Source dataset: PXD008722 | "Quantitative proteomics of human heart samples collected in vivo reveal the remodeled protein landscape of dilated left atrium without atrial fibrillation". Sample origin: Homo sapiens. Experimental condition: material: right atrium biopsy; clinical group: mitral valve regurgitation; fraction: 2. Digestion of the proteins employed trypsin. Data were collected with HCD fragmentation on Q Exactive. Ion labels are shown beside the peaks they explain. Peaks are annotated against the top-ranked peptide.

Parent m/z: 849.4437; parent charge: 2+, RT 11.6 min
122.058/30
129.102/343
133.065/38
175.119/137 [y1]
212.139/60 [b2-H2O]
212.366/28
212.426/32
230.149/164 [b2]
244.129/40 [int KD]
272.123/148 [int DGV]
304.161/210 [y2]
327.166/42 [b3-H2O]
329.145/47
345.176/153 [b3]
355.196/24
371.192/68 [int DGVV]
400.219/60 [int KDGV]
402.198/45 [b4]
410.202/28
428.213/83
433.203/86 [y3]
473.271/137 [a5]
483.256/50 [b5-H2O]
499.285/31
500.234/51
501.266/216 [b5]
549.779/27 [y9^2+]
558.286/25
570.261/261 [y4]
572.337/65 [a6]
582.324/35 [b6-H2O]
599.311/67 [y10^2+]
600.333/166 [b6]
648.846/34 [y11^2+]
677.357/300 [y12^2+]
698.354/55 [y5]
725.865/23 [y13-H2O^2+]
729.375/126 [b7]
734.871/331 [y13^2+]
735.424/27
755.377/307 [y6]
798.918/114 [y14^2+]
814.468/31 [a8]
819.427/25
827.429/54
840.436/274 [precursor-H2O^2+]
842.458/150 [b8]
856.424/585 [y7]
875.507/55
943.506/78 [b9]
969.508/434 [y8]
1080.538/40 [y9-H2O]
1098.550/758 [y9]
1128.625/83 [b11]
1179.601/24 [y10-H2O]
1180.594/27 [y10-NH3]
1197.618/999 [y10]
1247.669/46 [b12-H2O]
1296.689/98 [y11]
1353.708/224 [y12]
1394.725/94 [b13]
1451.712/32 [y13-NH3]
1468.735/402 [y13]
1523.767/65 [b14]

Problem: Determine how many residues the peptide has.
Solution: Residues: 15.

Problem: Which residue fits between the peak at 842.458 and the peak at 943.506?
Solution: Here the gap is 101.048, a match for threonine (T) with its residue mass of 101.048.

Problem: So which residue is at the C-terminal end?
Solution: R, arginine.

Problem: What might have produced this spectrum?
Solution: {"TKDGVVEITGKHEER": 0.99}

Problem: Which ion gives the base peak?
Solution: m/z 1197.618 is y10: the last 10 residues (VEITGKHEER), charge 1+.

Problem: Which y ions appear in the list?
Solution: y1, y2, y3, y4, y5, y6, y7, y8, y9, y10, y11, y12, y13 and y14.